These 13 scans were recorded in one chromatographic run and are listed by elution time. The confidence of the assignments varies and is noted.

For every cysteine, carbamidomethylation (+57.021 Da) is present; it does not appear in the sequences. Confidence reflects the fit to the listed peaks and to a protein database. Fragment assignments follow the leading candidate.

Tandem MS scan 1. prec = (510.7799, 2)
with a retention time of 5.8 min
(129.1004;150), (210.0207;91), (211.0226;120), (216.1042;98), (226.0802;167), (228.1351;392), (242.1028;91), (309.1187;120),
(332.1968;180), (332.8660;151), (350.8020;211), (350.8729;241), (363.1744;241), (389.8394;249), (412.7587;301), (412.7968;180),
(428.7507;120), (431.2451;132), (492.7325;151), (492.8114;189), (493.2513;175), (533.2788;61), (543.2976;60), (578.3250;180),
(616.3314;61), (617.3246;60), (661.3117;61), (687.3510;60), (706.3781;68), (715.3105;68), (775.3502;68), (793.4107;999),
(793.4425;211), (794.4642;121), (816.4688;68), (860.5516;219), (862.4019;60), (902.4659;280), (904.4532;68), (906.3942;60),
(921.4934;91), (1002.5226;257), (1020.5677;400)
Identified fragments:
  129.1004 y1-H2O
  228.1351 b2
  332.1968 y3
  578.3250 y5
  706.3781 y6
  793.4107 y7
  904.4532 y8-NH3
  921.4934 y8
Top hit: VQSQFVANK
Reliability: 0.99
Precursor error: +5.1 ppm

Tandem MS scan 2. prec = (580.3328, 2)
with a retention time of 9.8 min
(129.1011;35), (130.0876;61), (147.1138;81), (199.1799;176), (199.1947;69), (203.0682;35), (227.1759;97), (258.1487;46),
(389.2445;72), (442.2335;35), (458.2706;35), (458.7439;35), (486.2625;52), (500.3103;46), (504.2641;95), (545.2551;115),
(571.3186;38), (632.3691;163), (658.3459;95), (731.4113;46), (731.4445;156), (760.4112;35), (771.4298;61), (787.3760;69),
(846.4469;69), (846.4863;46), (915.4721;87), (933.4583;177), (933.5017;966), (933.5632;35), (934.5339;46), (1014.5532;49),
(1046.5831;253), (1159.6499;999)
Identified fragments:
  130.0876 y1-NH3
  147.1138 y1
  199.1799 a2
  203.0682 int(SD)
  227.1759 b2
  258.1487 y2-H2O
  389.2445 y3
  458.7439 y8-NH3 2+
  486.2625 y4-H2O
  504.2641 y4
  571.3186 precursor-H2O 2+
  632.3691 y5
  731.4445 y6
  771.4298 b7
  846.4469 y7
  915.4721 y8-H2O
  933.5017 y8
  1046.5831 y9
Top hit: LLSDVKDLEK
Reliability: 0.99
Precursor error: +1.2 ppm

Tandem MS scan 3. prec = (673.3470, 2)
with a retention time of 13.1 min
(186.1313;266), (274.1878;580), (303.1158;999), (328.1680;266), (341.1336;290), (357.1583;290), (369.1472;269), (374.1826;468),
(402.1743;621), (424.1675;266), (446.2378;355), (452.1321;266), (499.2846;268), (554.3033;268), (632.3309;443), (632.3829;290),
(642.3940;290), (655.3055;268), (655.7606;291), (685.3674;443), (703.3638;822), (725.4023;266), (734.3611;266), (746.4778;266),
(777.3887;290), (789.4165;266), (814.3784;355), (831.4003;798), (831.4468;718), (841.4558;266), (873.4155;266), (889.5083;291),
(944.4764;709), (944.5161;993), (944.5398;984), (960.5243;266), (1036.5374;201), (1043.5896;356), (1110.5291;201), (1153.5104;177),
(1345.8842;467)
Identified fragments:
  274.1878 y2
  303.1158 b3
  402.1743 b4
  446.2378 y4
  632.3309 y6
  685.3674 y7-H2O
  703.3638 y7
  831.4468 y8
  944.5161 y9
  1043.5896 y10
Top hit: GMNVLQASVGDVR
Reliability: 0.99
Precursor error: -1.9 ppm

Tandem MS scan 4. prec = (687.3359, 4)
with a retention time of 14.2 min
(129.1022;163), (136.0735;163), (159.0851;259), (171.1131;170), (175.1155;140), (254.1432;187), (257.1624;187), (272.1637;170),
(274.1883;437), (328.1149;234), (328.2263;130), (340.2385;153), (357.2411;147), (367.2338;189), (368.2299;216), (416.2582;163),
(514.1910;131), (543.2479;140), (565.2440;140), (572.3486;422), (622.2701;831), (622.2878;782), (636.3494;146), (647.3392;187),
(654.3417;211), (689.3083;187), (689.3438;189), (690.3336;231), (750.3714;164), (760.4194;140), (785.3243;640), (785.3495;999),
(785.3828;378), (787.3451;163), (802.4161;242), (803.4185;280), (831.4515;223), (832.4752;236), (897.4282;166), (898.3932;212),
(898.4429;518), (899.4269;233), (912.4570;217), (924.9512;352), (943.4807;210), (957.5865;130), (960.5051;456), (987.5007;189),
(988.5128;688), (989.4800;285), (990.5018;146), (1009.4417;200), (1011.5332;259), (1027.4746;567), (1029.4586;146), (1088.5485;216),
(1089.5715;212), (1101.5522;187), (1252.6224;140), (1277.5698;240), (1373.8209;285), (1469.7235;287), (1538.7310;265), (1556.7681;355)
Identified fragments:
  136.0735 imm Y
  175.1155 y1
  257.1624 y2-NH3
  272.1637 int(AVT)
  274.1883 y2
  328.1149 int(PDD)
  622.2878 y5
  785.3495 y6
  898.4429 y7
  912.4570 b8
  924.9512 b17 2+
  1009.4417 y8-H2O
  1011.5332 b9
  1027.4746 y8
  1252.6224 b12-H2O
  1277.5698 y10
  1469.7235 b14
  1538.7310 b15-H2O
  1556.7681 b15
Top hit: AKKPDDWAVTGTAQSYEIYGCMVR
Reliability: 0.90
Precursor error: +9.2 ppm

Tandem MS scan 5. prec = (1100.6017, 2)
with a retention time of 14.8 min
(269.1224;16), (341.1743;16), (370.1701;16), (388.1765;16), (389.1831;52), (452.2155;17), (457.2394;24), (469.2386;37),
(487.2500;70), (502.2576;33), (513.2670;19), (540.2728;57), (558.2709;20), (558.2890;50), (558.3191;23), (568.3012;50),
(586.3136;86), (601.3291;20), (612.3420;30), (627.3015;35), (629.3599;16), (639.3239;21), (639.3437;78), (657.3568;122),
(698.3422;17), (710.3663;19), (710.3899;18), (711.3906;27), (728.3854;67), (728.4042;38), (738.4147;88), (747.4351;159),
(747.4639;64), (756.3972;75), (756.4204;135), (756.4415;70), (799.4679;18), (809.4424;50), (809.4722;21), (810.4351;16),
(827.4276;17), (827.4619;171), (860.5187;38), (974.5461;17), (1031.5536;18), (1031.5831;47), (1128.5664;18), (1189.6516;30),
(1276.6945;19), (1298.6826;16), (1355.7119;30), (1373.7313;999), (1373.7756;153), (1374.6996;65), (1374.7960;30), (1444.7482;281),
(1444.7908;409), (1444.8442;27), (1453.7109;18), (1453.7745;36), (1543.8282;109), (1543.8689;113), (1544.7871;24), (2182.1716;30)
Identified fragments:
  341.1743 b4-H2O
  389.1831 int(PYQ)
  469.2386 b5-H2O
  487.2500 b5
  558.3191 a6
  568.3012 b6-H2O
  586.3136 b6
  601.3291 int(PYQLV)
  629.3599 a7
  639.3437 b7-H2O
  657.3568 b7
  738.4147 b8-H2O
  747.4351 y6
  756.4204 b8
  799.4679 a9
  809.4424 b9-H2O
  810.4351 b9-NH3
  827.4619 b9
  860.5187 y7
  974.5461 y8
  1031.5831 y9
  1189.6516 y11
  1276.6945 y12
  1355.7119 y13-H2O
  1373.7313 y13
  1444.7908 y14
  1453.7745 b16
  1543.8282 y15
Top hit: VTGTQVAVAPSSAGNLPYQLVK
Reliability: 0.90
Precursor error: -0.5 ppm

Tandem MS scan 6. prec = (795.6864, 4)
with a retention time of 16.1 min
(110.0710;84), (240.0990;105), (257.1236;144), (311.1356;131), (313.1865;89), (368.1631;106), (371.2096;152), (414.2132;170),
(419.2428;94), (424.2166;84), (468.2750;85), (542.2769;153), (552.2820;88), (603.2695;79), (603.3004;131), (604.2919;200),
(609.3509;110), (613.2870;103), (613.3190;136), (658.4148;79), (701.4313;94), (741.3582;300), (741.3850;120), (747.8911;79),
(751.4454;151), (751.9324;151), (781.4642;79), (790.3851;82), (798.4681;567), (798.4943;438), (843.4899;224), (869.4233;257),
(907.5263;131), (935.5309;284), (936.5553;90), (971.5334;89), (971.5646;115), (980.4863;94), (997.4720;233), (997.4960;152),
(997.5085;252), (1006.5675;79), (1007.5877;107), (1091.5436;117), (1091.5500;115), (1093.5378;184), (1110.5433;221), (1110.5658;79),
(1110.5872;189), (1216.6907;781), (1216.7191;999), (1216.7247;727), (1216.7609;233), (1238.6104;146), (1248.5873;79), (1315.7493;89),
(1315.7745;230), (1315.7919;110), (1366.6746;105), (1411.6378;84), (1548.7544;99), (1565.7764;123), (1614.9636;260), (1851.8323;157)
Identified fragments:
  110.0710 imm H
  313.1865 int(QAL)
  371.2096 int(ALW)
  414.2132 b3
  419.2428 int(PLAH)
  468.2750 y9 2+
  542.2769 b4
  604.2919 b10-NH3 2+
  613.3190 b5
  701.4313 y7
  741.3582 b6
  781.4642 y8-NH3
  798.4943 y8
  869.4233 b7
  935.5309 y9
  997.4960 b8
  1006.5675 y10
  1216.7191 y12
Top hit: LYHQAQQQVQQQALWIPLAHPTAAALVR
Reliability: 0.90
Precursor error: +0.4 ppm

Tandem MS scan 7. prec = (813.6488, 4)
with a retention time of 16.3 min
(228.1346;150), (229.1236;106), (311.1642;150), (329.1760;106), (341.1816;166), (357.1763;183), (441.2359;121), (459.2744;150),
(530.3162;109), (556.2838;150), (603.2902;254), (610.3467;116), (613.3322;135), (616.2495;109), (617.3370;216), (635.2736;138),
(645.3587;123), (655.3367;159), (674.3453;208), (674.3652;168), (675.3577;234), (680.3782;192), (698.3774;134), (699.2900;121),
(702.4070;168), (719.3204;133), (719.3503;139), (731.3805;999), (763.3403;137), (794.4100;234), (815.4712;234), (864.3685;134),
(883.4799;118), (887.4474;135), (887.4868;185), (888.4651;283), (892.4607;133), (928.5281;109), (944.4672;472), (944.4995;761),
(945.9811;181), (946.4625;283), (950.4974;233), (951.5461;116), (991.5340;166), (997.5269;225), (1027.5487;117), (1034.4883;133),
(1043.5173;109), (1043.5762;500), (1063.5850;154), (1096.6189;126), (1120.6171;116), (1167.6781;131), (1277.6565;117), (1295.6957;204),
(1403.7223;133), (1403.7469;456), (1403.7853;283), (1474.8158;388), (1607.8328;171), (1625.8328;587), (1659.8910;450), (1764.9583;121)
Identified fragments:
  228.1346 b3
  341.1816 int(PSVG)
  357.1763 b4
  610.3467 y13 2+
  645.3587 y14-NH3 2+
  680.3782 y7
  794.4100 y8
  945.9811 y19 2+
  946.4625 b9
  950.4974 y10
  1063.5850 y11
  1120.6171 y12
  1403.7469 y15
  1474.8158 y16
Top hit: AGVEAQYNIDQGDTEWAPSVGIGVNFGGGSKK
Reliability: 0.85
Precursor error: +4.0 ppm

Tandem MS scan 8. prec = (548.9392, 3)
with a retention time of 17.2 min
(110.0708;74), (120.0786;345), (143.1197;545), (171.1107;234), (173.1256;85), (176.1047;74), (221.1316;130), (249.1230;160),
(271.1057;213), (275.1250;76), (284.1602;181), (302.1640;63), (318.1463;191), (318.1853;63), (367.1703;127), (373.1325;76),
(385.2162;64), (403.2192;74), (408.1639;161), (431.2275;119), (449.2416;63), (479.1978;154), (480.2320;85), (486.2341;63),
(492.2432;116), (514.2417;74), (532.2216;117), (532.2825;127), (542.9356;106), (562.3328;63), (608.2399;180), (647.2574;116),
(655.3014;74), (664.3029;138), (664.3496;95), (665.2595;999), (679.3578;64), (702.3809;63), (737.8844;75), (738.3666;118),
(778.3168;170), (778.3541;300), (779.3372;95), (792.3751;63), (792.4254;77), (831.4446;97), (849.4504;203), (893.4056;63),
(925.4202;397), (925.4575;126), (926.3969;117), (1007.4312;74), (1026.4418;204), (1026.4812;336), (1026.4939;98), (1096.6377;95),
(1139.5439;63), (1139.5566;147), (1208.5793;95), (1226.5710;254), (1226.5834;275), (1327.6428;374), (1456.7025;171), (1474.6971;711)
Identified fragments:
  110.0708 imm H
  120.0786 imm F
  143.1197 a2
  171.1107 b2
  249.1230 int(FT)
  271.1057 y2
  275.1250 int(HH)
  318.1853 b3
  403.2192 int(TSLT)
  408.1639 y3
  449.2416 int(LFTS)
  479.1978 y4
  542.9356 precursor-H2O 3+
  608.2399 y5
  647.2574 y6-H2O
  655.3014 y12-H2O 2+
  665.2595 y6
  702.3809 b7-H2O
  778.3541 y7
  849.4504 b8-H2O
  925.4202 y8
  1026.4812 y9
  1139.5439 y10
  1208.5793 y11-H2O
  1226.5834 y11
  1327.6428 y12
  1456.7025 y13-H2O
  1474.6971 y13
Top hit: GLFTSLTFIGEAHHD
Reliability: 0.99
Precursor error: +0.8 ppm

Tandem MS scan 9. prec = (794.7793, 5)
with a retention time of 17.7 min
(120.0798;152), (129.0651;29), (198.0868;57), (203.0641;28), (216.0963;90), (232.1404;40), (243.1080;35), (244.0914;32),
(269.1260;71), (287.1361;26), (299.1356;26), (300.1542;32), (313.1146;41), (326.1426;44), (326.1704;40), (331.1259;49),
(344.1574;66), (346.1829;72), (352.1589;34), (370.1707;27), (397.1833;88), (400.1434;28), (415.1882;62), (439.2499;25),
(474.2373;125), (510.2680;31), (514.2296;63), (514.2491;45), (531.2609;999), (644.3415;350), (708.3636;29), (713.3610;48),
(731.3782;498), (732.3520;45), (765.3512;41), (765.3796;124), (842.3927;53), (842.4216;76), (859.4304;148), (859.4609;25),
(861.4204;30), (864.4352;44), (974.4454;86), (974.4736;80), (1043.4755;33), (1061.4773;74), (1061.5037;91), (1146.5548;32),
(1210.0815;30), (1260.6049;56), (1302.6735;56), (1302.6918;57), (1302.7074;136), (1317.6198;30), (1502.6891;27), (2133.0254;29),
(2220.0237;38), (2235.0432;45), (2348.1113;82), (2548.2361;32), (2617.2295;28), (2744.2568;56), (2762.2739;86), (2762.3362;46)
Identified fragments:
  120.0798 imm F
  129.0651 b2
  198.0868 int(NT-H2O)
  203.0641 int(SD)
  216.0963 int(NT)
  232.1404 y2
  243.1080 b3
  244.0914 int(DQ)
  269.1260 int(NPG)
  287.1361 int(ANT)
  300.1542 int(ALD)
  313.1146 int(SDQ-H2O)
  326.1426 b4-H2O
  331.1259 int(SDQ)
  344.1574 b4
  346.1829 y3
  397.1833 b5-H2O
  415.1882 b5
  474.2373 y4
  510.2680 b6-H2O
  514.2296 y5-NH3
  531.2609 y5
  644.3415 y6
  713.3610 y7-H2O
  731.3782 y7
  842.4216 y8-NH3
  859.4304 y8
  861.4204 y24 3+
  974.4736 y9
  1043.4755 y10-H2O
  1061.5037 y10
  1317.6198 b24 2+
  1502.6891 b14
  2617.2295 b24-NH3
  2744.2568 b26-H2O
  2762.2739 b26
Top hit: GANTALDALYHFNNPGDM(+15.99)LRPYVSAGFSDQSIGQNGR
Reliability: 0.85
Precursor error: +2.5 ppm

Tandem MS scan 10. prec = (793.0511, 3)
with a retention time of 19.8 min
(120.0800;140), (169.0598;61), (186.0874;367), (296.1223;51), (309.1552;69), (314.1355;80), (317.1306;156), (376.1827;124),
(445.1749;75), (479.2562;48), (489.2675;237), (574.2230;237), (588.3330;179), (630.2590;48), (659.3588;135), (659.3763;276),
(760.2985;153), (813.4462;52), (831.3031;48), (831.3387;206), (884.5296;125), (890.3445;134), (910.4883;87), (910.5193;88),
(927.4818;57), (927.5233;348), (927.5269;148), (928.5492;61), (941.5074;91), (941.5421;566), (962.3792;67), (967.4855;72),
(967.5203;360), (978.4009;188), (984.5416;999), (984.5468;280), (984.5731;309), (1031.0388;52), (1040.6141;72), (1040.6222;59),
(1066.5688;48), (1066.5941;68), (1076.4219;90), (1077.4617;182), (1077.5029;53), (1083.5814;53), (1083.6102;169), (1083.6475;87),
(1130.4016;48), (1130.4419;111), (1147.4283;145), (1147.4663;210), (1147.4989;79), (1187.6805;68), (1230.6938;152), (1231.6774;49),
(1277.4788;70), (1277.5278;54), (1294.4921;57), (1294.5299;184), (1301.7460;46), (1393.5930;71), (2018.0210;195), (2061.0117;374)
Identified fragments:
  120.0800 imm F
  169.0598 b2-NH3
  186.0874 b2
  317.1306 b3
  376.1827 y3
  489.2675 y4
  588.3330 y5
  659.3763 y6
  884.5296 y8
  941.5421 y9
  1040.6141 y10
  1187.6805 y11
  2061.0117 y18
Top hit: ANMPNEM(+15.99)EWAFVGPKAVLNDK
Reliability: 0.95
Precursor error: +3.0 ppm

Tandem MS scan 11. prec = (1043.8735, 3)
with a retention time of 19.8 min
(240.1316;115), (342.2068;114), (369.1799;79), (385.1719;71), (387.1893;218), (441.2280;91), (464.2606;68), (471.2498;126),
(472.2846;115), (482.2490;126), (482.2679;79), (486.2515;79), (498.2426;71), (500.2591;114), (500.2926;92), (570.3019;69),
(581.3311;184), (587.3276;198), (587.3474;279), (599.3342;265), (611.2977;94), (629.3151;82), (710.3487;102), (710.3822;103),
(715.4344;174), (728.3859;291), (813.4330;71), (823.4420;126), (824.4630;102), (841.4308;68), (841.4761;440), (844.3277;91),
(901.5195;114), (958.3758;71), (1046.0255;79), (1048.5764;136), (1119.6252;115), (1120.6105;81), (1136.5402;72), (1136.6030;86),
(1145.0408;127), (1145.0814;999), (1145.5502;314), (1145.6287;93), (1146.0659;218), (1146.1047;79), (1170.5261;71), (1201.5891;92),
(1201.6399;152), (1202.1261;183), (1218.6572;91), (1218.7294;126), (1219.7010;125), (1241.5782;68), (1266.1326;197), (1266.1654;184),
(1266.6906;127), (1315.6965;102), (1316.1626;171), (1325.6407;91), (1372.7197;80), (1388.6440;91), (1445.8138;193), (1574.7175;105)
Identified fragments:
  240.1316 b3-H2O
  342.2068 int(VEL)
  369.1799 b4-H2O
  385.1719 int(PTAD)
  387.1893 b4
  471.2498 int(ELVE)
  472.2846 y4-H2O
  482.2679 b5-H2O
  581.3311 b6-H2O
  587.3474 y5
  599.3342 b6
  710.3822 b7-H2O
  715.4344 y6
  728.3859 b7
  823.4420 b8-H2O
  841.4761 b8
  901.5195 y7
  1046.0255 y18 2+
  1048.5764 y8
  1119.6252 y9
  1136.5402 y20-NH3 2+
  1145.0814 y20 2+
  1201.6399 y10-NH3
  1266.1326 y22 2+
  1315.6965 y23 2+
  1445.8138 y12
Top hit: GTVELVEIPTADETNDNIVAFWKPETLK
Reliability: 0.90
Precursor error: +2.2 ppm

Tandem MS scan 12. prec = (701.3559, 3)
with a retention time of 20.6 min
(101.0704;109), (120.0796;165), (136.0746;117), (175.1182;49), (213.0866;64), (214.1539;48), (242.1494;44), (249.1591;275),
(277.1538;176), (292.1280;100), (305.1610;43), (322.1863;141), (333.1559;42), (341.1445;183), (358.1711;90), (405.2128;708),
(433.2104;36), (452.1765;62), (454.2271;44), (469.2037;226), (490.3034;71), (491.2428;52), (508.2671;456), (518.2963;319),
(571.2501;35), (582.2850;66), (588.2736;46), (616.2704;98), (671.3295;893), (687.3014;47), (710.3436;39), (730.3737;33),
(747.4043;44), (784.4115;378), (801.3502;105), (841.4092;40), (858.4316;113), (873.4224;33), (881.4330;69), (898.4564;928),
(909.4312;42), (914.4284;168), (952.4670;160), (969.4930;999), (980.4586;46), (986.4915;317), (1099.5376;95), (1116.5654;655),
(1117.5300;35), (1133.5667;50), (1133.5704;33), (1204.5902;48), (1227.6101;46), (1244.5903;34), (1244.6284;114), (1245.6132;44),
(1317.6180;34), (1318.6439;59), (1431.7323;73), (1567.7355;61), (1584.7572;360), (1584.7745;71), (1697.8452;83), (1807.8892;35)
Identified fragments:
  101.0704 imm Q
  120.0796 imm F
  136.0746 imm Y
  175.1182 y1
  213.0866 int(PD)
  214.1539 int(QL-CO)
  242.1494 int(QL)
  249.1591 a2
  277.1538 b2
  292.1280 int(YQ)
  305.1610 y2-NH3
  322.1863 y2
  333.1559 int(FAN)
  341.1445 int(PDQ)
  405.2128 b3
  454.2271 int(QLPD)
  469.2037 int(PDQQ)
  490.3034 a4
  491.2428 y3-NH3
  508.2671 y3
  518.2963 b4
  616.2704 int(PDQQF)
  671.3295 y4
  730.3737 b6
  784.4115 y5
  841.4092 b7-NH3
  858.4316 b7
  881.4330 y6-NH3
  898.4564 y6
  952.4670 y7-NH3
  969.4930 y7
  986.4915 b8
  1099.5376 y8-NH3
  1116.5654 y8
  1133.5667 b9
  1204.5902 b10
  1227.6101 y9-NH3
  1244.6284 y9
  1318.6439 b11
  1431.7323 b12
  1567.7355 y12-NH3
  1584.7572 y12
  1697.8452 y13
  1807.8892 y14-H2O
Top hit: LYQLPDQQFANLYWFR
Reliability: 0.50
Other possibilities: IYQLPDQQFANLYWFR - 0.50

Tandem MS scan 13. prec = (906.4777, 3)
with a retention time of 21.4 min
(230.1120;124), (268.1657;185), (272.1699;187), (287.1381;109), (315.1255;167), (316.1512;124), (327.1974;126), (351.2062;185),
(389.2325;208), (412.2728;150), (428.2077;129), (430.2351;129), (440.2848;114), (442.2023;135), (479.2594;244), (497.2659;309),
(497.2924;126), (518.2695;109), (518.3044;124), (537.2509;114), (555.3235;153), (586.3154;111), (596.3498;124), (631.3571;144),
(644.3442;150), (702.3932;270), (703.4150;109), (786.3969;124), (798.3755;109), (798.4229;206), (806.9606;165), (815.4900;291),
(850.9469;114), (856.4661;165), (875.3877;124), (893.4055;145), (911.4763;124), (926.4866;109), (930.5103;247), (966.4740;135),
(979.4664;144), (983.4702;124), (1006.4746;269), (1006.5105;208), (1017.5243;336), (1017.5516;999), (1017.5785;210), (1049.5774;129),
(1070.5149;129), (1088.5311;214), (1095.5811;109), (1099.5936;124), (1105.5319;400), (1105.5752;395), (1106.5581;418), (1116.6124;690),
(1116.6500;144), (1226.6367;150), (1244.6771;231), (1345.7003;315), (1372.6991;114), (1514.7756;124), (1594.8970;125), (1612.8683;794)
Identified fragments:
  230.1120 int(TQ)
  268.1657 int(PGL)
  327.1974 b3
  389.2325 y3
  440.2848 b4
  497.2659 int(PGLTQ)
  518.2695 y4
  555.3235 b5
  631.3571 y5
  702.3932 y6
  786.3969 b8
  798.4229 y15-NH3 2+
  815.4900 y7
  856.4661 y16 2+
  930.5103 y8
  1006.4746 b10
  1017.5516 y9
  1088.5311 b11-NH3
  1099.5936 y10-NH3
  1105.5319 b11
  1116.6124 y10
  1226.6367 y11-H2O
  1244.6771 y11
  1345.7003 y12
  1372.6991 b14
  1594.8970 y15-H2O
  1612.8683 y15
Top hit: LVNIDSGSGYVPGLTQVSDIAIEELK
Reliability: 0.99
Precursor error: -2.1 ppm

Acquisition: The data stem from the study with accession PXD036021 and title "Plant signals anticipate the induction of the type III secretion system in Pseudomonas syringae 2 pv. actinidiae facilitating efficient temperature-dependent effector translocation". The sample analysed here came from Pseudomonas syringae. Culture supernatants concentrated (3 kDa), acetone precipitated, solubilized in urea/thiourea/CHAPS, trypsin digested; micro-LC C18, TripleTOF 5600+, DDA and DIA (SWATH) label-free. Experimental condition: material: culture supernatant (secretome); medium: hrp-inducing minimal medium (HIM). Digestion: trypsin. Spectrometer: TripleTOF 5600.